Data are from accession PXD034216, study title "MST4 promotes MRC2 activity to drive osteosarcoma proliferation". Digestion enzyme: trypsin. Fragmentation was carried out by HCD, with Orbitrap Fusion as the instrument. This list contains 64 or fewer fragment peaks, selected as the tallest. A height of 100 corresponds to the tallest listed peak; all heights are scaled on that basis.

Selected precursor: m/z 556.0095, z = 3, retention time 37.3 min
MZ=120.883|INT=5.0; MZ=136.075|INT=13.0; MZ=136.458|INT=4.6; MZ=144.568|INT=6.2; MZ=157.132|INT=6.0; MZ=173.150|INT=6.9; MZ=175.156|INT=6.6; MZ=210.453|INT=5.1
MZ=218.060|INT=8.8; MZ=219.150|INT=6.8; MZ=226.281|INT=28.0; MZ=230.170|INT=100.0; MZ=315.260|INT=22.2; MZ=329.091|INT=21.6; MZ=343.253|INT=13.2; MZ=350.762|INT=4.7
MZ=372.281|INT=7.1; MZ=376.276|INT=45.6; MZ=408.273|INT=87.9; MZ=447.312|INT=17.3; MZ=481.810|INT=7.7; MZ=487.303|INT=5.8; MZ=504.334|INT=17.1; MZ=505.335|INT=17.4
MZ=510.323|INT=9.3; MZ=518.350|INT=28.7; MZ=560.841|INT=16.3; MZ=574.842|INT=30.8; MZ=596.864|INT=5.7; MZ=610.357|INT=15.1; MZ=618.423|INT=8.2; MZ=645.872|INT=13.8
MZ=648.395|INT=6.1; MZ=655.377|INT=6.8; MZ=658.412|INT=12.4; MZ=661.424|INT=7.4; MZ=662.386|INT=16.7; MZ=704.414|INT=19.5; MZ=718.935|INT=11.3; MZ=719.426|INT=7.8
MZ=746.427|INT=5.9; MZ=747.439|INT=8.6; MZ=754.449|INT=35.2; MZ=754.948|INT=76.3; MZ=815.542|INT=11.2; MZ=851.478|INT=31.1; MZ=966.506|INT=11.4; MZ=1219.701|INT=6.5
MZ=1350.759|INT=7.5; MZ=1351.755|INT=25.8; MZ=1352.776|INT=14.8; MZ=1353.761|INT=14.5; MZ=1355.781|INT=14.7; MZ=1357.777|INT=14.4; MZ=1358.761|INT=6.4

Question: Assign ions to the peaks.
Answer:
intact tag 230.170
a1+ 315.260
b1+ 343.253
b2++ 350.762
y1+ 376.276
b3++ 408.273
y2+ 447.312
b4++ 481.810
b5++ 510.323
y3+ 518.350
b6++ 574.842
b7++ 610.357
b8++ 645.872
y8++ 662.386
y5+ 704.414
b3+ 815.542
y6+ 851.478
y7+ 966.506
b7+ 1219.701

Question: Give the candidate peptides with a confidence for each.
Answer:
1) [TMT6plex]-IK[TMT6plex]DFGEAAK[TMT6plex] (0.99)

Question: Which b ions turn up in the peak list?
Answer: b1, b2, b3, b4, b5, b6, b7 and b8.

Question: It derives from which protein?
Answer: Serine/threonine-protein phosphatase 1 regulatory subunit 10 (PPP1R10, Q96QC0), residues 426 to 434.